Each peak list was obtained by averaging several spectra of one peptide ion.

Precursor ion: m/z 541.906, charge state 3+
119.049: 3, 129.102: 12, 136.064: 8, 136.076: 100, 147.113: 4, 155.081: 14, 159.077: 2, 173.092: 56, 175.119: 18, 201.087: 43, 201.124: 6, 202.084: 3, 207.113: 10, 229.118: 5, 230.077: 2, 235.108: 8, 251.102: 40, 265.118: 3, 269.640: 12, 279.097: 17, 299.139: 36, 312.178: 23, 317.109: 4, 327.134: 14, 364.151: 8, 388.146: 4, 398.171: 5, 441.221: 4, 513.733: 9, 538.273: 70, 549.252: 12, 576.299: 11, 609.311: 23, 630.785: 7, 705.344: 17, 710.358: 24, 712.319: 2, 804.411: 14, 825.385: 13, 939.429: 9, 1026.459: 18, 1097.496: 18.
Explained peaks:
| m/z | ion |
|---|---|
| 175.119 | y1 |
| 312.178 | y2 |
| 441.221 | y3 |
| 538.273 | y4 |
| 269.640 | y4++ |
| 609.311 | y5 |
| 710.358 | y6 |
| 825.385 | y7 |
| 939.429 | y8 |
| 1026.459 | y9 |
| 513.733 | y9++ |
| 1097.496 | y10 |
| 549.252 | y10++ |
| 630.785 | y11++ |
| 712.319 | y12++ |
| 201.087 | b2 |
| 364.151 | b3 |
| 173.092 | a2 |
| 159.077 | int AS |
| 202.084 | int SN |
| 207.113 | int YA-CO |
| 230.077 | int ND |
| 235.108 | int YA |
| 299.139 | int YY-CO |
| 317.109 | int SND |
| 327.134 | int YY |
| 388.146 | int ASND |
| 398.171 | int YYA |
| 136.076 | imm Y |
Leading candidate: AEYYASNDTAPEHR - 99%
Theoretical neutral mass: 1622.6961 Da
Bond coverage: 12 of 13
Source protein: Cytochrome c peroxidase Ccp (ccp, P37197)
Residues: 156-169
Protein's organism: Escherichia coli
Order taken from the database: A1-E2

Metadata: The sample was taken from Escherichia coli. Fragmentation mode: HCD.